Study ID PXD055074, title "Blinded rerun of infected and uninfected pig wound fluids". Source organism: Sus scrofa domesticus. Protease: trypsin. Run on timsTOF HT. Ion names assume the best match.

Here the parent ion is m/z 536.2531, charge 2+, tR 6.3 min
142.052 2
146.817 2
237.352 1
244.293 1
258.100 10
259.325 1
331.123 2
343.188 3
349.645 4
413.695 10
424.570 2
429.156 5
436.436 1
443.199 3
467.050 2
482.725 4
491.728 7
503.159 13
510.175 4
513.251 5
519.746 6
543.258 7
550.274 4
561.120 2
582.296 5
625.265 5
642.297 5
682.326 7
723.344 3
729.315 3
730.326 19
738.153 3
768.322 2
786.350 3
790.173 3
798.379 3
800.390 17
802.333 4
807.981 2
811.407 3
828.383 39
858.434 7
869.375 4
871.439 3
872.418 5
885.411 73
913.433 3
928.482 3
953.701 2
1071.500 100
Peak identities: -
ID: unknown
Precursor neutral mass: 1070.492 Da